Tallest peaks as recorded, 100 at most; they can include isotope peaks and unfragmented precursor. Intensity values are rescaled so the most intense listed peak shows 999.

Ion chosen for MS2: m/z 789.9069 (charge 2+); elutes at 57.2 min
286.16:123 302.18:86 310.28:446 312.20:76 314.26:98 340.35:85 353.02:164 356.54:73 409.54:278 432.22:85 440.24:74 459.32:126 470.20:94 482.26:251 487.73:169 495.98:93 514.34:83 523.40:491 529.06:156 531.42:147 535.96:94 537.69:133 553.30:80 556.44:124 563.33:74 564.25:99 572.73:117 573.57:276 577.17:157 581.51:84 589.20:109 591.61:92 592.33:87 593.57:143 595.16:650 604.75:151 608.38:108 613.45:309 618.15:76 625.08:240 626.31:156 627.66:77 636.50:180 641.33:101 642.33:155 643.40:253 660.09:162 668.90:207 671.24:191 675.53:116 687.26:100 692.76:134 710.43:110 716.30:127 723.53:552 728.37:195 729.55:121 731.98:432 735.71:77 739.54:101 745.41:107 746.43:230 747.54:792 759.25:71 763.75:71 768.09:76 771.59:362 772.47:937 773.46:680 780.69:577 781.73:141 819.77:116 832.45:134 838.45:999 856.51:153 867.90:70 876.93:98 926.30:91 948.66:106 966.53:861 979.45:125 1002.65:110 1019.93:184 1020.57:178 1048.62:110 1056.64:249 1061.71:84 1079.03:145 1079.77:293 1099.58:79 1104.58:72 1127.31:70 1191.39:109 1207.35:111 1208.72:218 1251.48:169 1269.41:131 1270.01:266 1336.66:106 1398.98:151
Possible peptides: {"ELQELQDSLNVER[Label:13C(6)]": "99%"}
Calculated mass: 1577.7992 Da
Mass error: +0.0 ppm
Share of listed intensity explained: 29%
Backbone bonds with an ion: 9 of 12
From protein: Nucleoprotein TPR (Tpr, F6ZDS4)
Protein's organism: Mus musculus
Observed mass: 1577.799 Da
Order taken from the database: E1-L2, N10-V11, E12-R13
Peak annotations:
838.45,y7
966.53,y8
780.69,precursor-H2O++
723.53,y6
523.40,y4
310.28,y2
613.45,b5
1079.77,y9
482.26,b4-H2O
1056.64,b9
1208.72,y10
636.50,y5
856.51,b7
1336.66,y11
1061.71,y9-H2O

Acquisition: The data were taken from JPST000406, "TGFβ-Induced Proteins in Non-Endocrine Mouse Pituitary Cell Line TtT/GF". Species of origin: Mus musculus. Experimental condition: strain: TtT/GF; material: cultured cells; silac mix: vehicle (light) and SB431542 TGFβ receptor I inhibitor (heavy); fraction: fraction 2. The peptides result from digestion with trypsin. Instrument: LTQ Orbitrap. Fragment masses are of low resolution, good to about 0.5 m/z.